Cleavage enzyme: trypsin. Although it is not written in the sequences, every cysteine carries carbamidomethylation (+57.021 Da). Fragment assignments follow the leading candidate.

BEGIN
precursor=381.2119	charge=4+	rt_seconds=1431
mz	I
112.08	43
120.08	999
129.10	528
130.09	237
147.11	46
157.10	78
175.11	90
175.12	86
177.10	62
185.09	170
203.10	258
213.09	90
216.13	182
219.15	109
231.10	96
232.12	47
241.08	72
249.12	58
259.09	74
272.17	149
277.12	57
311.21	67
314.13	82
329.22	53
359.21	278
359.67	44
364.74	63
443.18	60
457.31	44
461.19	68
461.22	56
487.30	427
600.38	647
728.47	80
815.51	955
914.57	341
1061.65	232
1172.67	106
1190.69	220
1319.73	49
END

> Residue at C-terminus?
Arginine [R].

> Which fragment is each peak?
175.12 is y1 +R, 272.17 is y2 +P, 359.21 is y3 +S, 487.30 is y4 +K, 600.38 is y5 +L, 728.47 is y6 +K, 364.74 is y6^2, 815.51 is y7 +S, 914.57 is y8 +V, 1061.65 is y9 +F, 1190.69 is y10 +E, 1319.73 is y11 +E, 203.10 is b2 +TT, 461.19 is b4 +EE, 1172.67 is y10-H2O, 185.09 is b2-H2O, 314.13 is b3-H2O, 443.18 is b4-H2O, 175.11 is a2, 213.09 is TE-H2O internal, 216.13 is SK internal, 231.10 is TE internal, 249.12 is EF-CO internal, 277.12 is EF internal, 311.21 is SKL-H2O internal, 329.22 is SKL internal, 120.08 is Imm-F

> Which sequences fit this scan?
1. TTEEFVSKLKSPR - firm

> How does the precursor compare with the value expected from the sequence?
Against the calculated m/z of 381.2122, the error is -0.9 ppm.

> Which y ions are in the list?
y1, y2, y3, y4, y5, y6, y7, y8, y9, y10 and y11.

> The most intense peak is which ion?
At m/z 120.08: Imm-F, corresponding to the immonium ion of phenylalanine.

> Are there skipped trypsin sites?
2 altogether: after K8 and K10.